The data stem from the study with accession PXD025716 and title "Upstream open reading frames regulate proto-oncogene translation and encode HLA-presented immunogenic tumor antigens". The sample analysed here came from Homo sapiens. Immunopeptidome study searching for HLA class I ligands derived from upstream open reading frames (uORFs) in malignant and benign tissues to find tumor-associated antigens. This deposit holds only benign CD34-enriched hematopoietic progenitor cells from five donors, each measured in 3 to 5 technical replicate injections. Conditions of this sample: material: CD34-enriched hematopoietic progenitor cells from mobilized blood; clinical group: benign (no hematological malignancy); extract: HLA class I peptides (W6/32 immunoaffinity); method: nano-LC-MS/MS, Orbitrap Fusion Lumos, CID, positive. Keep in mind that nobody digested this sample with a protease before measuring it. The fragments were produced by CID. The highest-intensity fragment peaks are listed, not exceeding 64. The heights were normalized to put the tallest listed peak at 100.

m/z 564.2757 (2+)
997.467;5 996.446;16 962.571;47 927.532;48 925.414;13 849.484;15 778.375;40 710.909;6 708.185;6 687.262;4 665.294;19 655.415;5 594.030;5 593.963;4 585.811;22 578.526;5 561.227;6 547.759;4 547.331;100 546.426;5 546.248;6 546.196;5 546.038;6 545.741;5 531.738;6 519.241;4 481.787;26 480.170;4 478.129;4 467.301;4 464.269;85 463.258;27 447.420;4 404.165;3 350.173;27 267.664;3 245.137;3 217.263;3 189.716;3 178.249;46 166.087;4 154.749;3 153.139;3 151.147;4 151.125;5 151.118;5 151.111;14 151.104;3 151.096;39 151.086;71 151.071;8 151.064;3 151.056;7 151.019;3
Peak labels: 778.375 -> b6, 350.173 -> y3, 463.258 -> y4, 665.294 -> b5, 996.446 -> b8, 925.414 -> b7
Hits:
- VYTDWIM[Oxidation]AL: 99%
Molecular formula: C53H78N10O15S | Mass error: -0.0 ppm | Intensity explained: 17% | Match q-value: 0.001 | Species: Homo sapiens | Precursor neutral mass: 1126.537 Da